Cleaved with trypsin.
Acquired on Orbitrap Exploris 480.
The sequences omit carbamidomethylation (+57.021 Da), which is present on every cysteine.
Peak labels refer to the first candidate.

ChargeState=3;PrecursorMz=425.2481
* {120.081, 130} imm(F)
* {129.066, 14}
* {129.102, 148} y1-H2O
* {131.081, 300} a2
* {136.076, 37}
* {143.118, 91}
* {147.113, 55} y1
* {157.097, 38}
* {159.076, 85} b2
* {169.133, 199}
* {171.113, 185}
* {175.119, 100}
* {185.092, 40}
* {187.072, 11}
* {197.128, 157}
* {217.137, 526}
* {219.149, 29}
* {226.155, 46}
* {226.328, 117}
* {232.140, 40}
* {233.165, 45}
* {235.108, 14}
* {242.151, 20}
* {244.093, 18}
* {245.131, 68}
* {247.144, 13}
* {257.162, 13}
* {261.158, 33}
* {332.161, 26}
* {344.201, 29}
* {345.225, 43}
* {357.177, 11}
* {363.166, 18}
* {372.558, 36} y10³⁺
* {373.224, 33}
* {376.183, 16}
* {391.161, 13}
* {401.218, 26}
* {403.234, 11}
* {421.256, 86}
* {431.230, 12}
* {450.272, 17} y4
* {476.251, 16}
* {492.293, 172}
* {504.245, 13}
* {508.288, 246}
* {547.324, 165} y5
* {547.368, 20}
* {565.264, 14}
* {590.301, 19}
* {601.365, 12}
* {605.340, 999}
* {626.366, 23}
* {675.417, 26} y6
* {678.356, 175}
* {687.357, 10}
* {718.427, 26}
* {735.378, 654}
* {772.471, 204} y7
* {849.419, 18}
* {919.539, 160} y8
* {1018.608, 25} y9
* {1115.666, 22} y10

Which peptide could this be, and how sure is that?
#1 SAPVFPKPFGVK - 99%
Probably co-isolated: IGADFLGR/2 at m/z 424.73, with 171.11: b2 | 175.12: y1 | 232.14: y2 | 242.15: b3 | 345.23: y3 | 357.18: b4 | 492.29: y4 | 504.25: b5 | 678.36: y6 | 735.38: y7